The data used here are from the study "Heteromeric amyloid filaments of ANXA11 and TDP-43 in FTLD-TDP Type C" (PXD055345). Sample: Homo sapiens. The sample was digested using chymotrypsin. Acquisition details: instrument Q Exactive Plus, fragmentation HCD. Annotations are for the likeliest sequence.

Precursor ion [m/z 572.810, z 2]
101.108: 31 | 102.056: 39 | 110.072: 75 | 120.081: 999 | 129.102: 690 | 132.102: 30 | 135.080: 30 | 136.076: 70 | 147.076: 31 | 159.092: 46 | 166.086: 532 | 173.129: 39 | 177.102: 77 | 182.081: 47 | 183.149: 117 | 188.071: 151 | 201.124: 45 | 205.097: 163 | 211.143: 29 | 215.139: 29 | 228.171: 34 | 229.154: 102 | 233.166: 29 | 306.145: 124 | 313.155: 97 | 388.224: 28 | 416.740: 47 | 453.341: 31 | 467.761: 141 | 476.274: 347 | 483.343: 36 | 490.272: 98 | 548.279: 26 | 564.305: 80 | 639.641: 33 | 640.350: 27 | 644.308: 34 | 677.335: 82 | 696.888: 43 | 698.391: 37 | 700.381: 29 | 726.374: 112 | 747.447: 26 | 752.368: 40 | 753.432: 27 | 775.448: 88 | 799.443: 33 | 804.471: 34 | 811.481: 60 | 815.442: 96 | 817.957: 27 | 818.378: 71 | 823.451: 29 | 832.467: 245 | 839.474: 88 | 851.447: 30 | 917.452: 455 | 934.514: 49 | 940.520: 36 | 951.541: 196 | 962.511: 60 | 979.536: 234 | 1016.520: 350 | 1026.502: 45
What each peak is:
| m/z | ion |
|---|---|
| 166.086 | y1 |
| 313.155 | y2 |
| 818.378 | y6 |
| 917.452 | y7 |
| 1016.520 | y8 |
| 228.171 | b2 |
| 483.343 | b4 |
| 775.448 | b6 |
| 388.224 | b6++ |
| 832.467 | b7 |
| 416.740 | b7++ |
| 979.536 | b8 |
| 490.272 | b8++ |
| 211.143 | b2-NH3 |
| 233.166 | b4-H2O++ |
| 815.442 | b7-NH3 |
| 962.511 | b8-NH3 |
| 101.108 | a1 |
| 747.447 | a6 |
| 804.471 | a7 |
| 951.541 | a8 |
| 177.102 | int GF-CO |
| 205.097 | int GF |
| 548.279 | int VRYE |
| 102.056 | imm E |
| 120.081 | imm F |
| 136.076 | imm Y |
Shortlist:
  KVVRYEGFF [0.99]
Calculated monoisotopic mass: 1143.6077 Da | Matched intensity: 58% | Bonds covered: 7 of 8 | Protein's organism: Homo sapiens